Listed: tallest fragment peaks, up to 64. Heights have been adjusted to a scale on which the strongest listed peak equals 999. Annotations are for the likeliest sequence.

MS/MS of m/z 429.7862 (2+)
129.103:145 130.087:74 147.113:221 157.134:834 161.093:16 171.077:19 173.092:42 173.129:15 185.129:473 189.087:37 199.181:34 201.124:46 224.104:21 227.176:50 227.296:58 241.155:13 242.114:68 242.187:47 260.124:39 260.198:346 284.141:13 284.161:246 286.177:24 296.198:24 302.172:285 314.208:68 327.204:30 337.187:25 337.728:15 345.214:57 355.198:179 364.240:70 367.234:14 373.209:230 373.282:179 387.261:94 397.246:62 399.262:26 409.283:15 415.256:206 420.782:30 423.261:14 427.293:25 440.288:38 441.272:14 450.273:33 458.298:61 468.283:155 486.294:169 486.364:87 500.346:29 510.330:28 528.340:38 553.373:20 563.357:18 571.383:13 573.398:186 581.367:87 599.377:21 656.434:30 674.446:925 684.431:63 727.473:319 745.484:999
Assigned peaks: 147.11 is y(1) +K | 260.20 is y(2) +L | 373.28 is y(3) +I | 486.36 is y(4) +L | 573.40 is y(5) +S | 674.45 is y(6) +T | 337.73 is y(6) 2+ | 745.48 is y(7) +A | 185.13 is b(2) +IA | 286.18 is b(3) +T | 373.21 is b(4) +S | 486.29 is b(5) +L | 599.38 is b(6) +I | 129.10 is y(1)-H2O | 130.09 is y(1)-NH3 | 242.19 is y(2)-H2O | 656.43 is y(6)-H2O | 727.47 is y(7)-H2O | 364.24 is y(7)-H2O 2+ | 355.20 is b(4)-H2O | 468.28 is b(5)-H2O | 581.37 is b(6)-H2O | 157.13 is a(2) | 345.21 is a(4) | 458.30 is a(5) | 571.38 is a(6) | 420.78 is precursor-H2O 2+ | 161.09 is int TS-CO | 171.08 is int TS-H2O | 173.09 is int AT | 173.13 is int SL-CO | 189.09 is int TS | 199.18 is int LI-CO | 201.12 is int SL | 227.18 is int LI | 242.11 is int ATS-H2O | 260.12 is int ATS | 284.16 is int TSL-H2O | 296.20 is int SLI-H2O | 302.17 is int TSL | 314.21 is int SLI | 415.26 is int TSLI | 427.29 is int SLIL
Suggested sequence: IATSLILK
Probability correct: 0.99
Calculated monoisotopic mass: 857.5586 Da
Precursor error: -0.9 ppm
Bonds covered: 7 of 7
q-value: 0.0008
Order not fixed by the main ion series: none

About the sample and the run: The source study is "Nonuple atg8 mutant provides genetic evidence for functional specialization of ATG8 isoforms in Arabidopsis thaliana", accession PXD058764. Origin (species): Arabidopsis thaliana. Sample details: strain: Col-0; material: seedlings, 7-day-old; extract: streptavidin pull-down of biotinylated proteins, on-bead trypsin digest. Cleaved with trypsin. MS instrument: Orbitrap Exploris 480 | fragmentation: HCD.